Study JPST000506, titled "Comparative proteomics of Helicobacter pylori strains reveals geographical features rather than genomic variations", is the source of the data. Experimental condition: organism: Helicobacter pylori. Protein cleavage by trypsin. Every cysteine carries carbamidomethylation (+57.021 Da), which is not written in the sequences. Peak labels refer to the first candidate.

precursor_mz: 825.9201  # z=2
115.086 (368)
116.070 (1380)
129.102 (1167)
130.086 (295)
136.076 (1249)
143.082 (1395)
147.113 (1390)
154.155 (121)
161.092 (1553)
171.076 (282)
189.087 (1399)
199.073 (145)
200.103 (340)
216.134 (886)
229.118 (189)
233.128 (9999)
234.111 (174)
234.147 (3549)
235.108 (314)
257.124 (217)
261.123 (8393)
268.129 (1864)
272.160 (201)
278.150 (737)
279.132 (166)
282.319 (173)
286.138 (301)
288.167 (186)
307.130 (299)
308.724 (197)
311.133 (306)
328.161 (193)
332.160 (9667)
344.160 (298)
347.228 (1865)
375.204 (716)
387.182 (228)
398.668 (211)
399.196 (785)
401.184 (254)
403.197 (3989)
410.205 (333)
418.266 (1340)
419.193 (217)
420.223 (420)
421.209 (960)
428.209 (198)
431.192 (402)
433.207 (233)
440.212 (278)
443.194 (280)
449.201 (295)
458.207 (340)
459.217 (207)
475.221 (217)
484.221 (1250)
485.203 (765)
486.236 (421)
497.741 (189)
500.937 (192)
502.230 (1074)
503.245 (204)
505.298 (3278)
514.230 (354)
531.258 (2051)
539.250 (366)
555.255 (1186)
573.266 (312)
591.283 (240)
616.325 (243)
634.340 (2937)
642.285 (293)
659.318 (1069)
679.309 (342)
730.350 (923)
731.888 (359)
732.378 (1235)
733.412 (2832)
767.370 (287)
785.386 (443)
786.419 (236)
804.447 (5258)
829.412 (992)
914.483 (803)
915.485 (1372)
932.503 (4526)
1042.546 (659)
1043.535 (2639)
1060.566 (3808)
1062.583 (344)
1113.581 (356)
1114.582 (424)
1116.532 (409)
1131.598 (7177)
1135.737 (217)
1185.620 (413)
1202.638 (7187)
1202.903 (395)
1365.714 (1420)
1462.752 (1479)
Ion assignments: 147.113 -> y1+ +K; 234.147 -> y2+ +S; 347.228 -> y3+ +L; 418.266 -> y4+ +A; 505.298 -> y5+ +S; 634.340 -> y6+ +E; 733.412 -> y7+ +V; 804.447 -> y8+ +A; 932.503 -> y9+ +Q; 1060.566 -> y10+ +Q; 1131.598 -> y11+ +A; 1202.638 -> y12+ +A; 1365.714 -> y13+ +Y; 1462.752 -> y14+ +P; 731.888 -> y14++; 189.087 -> b2+ +ST; 286.138 -> b3+ +P; 449.201 -> b4+ +Y; 591.283 -> b6+ +AA; 129.102 -> y1-H2O+; 130.086 -> y1-NH3+; 216.134 -> y2-H2O+; 616.325 -> y6-H2O+; 914.483 -> y9-H2O+; 915.485 -> y9-NH3+; 1042.546 -> y10-H2O+; 1043.535 -> y10-NH3+; 1113.581 -> y11-H2O+; 1114.582 -> y11-NH3+; 1185.620 -> y12-NH3+; 171.076 -> b2-H2O+; 268.129 -> b3-H2O+; 431.192 -> b4-H2O+; 502.230 -> b5-H2O+; 573.266 -> b6-H2O+; 161.092 -> a2+; 421.209 -> a4+; 115.086 -> int(AA-CO); 143.082 -> int(AA); 200.103 -> int(AQ); 229.118 -> int(VE); 233.128 -> int(PY-CO); 235.108 -> int(YA); 257.124 -> int(QQ); 261.123 -> int(PY); 272.160 -> int(SAL); 328.161 -> int(AQQ); 332.160 -> int(PYA); 399.196 -> int(AAQQ); 403.197 -> int(PYAA); 433.207 -> int(TPYA); 531.258 -> int(PYAAQ); 659.318 -> int(PYAAQQ); 136.076 -> imm. Y
Suggested sequence: STPYAAQQAVESALSK, 99%
Molecular formula: C71H115N19O26; Calculated mass: 1649.8261 Da; Precursor error: -0.3 ppm; Cleavages seen: 14 of 15; Organism: Helicobacter pylori; Neutral mass: 1649.826 Da; Order taken from the database: S1-T2